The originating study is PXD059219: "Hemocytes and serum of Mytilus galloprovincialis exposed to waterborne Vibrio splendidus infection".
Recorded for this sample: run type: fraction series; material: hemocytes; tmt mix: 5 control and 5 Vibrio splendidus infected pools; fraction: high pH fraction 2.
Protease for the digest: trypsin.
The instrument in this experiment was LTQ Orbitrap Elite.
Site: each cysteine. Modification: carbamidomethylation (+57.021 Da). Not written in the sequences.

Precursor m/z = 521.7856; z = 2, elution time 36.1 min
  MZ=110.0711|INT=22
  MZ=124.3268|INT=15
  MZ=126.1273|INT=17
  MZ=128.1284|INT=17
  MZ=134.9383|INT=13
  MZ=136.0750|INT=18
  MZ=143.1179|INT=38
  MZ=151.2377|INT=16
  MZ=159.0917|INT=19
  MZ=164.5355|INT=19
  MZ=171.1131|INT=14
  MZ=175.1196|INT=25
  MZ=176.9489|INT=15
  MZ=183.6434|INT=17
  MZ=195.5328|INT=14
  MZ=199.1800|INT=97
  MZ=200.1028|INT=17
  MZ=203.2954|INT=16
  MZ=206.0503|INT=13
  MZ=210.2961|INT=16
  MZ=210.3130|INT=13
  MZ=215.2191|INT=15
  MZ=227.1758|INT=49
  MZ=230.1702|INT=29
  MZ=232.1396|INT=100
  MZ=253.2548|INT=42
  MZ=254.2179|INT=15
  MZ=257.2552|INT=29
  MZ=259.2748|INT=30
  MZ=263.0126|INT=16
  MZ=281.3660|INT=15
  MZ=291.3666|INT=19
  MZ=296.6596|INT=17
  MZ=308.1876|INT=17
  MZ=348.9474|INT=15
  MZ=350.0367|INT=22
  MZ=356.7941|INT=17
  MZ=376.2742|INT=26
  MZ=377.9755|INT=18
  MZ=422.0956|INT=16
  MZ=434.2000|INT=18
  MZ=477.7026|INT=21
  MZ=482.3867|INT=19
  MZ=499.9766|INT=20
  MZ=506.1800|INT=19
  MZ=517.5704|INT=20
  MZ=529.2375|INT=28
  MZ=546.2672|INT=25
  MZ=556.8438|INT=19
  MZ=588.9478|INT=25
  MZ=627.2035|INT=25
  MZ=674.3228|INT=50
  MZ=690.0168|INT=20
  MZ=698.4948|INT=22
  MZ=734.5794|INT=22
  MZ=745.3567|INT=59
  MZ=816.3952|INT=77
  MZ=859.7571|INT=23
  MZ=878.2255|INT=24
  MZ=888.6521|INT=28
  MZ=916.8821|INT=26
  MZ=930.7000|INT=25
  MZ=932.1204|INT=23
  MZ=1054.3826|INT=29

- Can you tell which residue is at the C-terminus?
  Arginine, symbol R.

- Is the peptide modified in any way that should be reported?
  No modification to report.

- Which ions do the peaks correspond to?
  y1 175.1196, y2 232.1396, y5 546.2672, y7 674.3228, y8 745.3567, y9 816.3952, b2 227.1758, y5-NH3 529.2375, a2 199.1800, internal AAG 200.1028

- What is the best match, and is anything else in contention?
  LLAAGAQADGR [99%]

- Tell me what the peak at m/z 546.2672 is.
  The peak at m/z 546.2672 is assigned to y5, which represents the last 5 residues (QADGR), charge 1+.

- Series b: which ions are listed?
  b2.

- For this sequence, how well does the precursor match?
  The m/z should be 521.7856 in theory, so the error is -0.1 ppm.